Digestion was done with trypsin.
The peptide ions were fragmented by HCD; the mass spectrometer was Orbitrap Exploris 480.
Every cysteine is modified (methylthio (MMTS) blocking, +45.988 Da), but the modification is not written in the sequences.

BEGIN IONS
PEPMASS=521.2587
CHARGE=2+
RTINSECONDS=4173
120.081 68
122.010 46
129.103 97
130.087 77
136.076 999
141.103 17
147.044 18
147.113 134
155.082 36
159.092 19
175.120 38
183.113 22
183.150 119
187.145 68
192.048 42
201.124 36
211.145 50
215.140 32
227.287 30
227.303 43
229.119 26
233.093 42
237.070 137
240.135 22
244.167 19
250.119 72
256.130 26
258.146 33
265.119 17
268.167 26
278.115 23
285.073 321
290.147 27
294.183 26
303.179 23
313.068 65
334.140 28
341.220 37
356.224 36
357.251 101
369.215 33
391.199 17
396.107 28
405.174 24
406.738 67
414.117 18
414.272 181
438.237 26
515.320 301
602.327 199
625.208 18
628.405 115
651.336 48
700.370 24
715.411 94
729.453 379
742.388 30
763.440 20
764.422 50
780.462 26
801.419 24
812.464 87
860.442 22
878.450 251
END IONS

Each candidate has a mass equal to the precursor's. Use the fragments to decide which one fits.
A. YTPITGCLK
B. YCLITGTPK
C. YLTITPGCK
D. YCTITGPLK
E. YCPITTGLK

Candidate D. In terms of matched b and y ions, the counts are 3 for A, 5 for B, 2 for C, 9 for D and 4 for E.

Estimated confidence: confident
Peak labels: {"129.10": "y1-H2O", "130.09": "y1-NH3", "136.08": "imm(Y)", "147.11": "y1", "155.08": "int. GP", "183.15": "int. PL-CO", "187.15": "int. TI-CO", "211.15": "int. PL", "215.14": "int. TI", "256.13": "int. TGP", "268.17": "int. GPL", "285.07": "a2", "313.07": "b2", "356.22": "y7-H2O 2+", "357.25": "y3", "369.22": "int. ITGP", "396.11": "b3-H2O", "414.12": "b3", "414.27": "y4", "515.32": "y5", "628.41": "y6", "729.45": "y7", "860.44": "y8-H2O", "878.45": "y8"}